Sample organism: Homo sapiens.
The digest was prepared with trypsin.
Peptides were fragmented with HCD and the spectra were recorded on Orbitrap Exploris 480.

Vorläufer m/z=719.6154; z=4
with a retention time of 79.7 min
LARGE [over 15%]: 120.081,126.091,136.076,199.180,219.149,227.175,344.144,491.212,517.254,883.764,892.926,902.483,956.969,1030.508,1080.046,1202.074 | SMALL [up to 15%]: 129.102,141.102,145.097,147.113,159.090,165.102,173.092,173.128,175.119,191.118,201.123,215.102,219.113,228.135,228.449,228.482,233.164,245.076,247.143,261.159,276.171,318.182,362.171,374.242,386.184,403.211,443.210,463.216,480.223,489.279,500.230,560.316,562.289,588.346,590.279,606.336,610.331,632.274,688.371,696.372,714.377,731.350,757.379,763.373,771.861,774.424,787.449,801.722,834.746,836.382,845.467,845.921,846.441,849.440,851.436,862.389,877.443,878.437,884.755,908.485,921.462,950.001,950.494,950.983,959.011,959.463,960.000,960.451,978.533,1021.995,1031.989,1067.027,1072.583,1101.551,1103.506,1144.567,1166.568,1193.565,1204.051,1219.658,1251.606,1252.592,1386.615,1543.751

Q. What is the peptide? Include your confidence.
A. {"IIFVDEVFKIERPGEGSPMVDNPMR": 0.99}

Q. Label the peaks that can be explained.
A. 120.08: Imm-F, 175.12: y1, 199.18: a2, 215.10: int VD, 219.15: int FV-CO, 227.18: b2, 233.16: int IF-CO, 245.08: int DE, 247.14: int FV, 261.16: int IF, 276.17: int FK, 344.14: int VDE, 362.17: int FVD, 374.24: b3, 386.18: y3-NH3, 403.21: y3, 443.21: int VDEV, 480.22: y8++, 491.21: int FVDE, 500.23: y4-NH3, 517.25: y4, 588.35: b5, 632.27: y5, 731.35: y6, 763.37: y20+++, 771.86: y14++, 801.72: y21+++, 834.75: y22+++, 836.38: y15++, 862.39: y7, 883.76: y23+++, 892.93: y16++, 921.46: y24+++, 950.00: b17-H2O++, 950.49: b17-NH3++, 956.97: y17++, 959.01: b17++, 1022.00: y18-NH3++, 1030.51: y18++, 1080.05: y19++, 1103.51: y10, 1144.57: y20++, 1193.57: y21-NH3++, 1202.07: y21++, 1251.61: y22++, 1386.62: y13

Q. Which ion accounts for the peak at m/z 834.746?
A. m/z 834.746 is y22+++: the last 22 residues (VDEVFKIERPGEGSPMVDNPMR), charge 3+.